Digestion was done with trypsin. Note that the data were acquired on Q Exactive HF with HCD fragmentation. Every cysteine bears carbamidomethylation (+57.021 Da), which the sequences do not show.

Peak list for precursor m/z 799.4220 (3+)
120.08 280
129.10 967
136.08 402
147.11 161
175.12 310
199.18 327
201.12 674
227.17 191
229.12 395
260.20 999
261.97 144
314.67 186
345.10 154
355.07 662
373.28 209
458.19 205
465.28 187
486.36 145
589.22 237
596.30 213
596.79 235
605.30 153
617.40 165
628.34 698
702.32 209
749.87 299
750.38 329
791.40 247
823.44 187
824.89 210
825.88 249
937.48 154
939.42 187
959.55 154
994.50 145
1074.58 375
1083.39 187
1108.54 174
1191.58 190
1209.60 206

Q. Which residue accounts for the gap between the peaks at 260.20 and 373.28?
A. The gap is 113.08, which matches leucine or isoleucine (L/I), residue mass 113.08.

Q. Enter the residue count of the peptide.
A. 21 residues.

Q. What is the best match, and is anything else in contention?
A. IITHPNFNGNTLDNDIMLIKL, 0.99

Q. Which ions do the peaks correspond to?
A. 260.20 [y2], 373.28 [y3], 486.36 [y4], 617.40 [y5], 959.55 [y8], 1074.58 [y9], 227.17 [b2], 465.28 [b4], 823.44 [b7], 937.48 [b8], 994.50 [b9], 1108.54 [b10], 1209.60 [b11], 605.30 [b11²⁺], 1191.58 [b11-H2O], 596.30 [b11-H2O²⁺], 596.79 [b11-NH3²⁺], 824.89 [b15-H2O²⁺], 199.18 [a2], 201.12 [internal LD-CO], 229.12 [internal LD], 345.10 [internal DND], 458.19 [internal LDND], 120.08 [F immonium]

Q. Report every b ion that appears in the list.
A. b2, b4, b7, b8, b9, b10 and b11.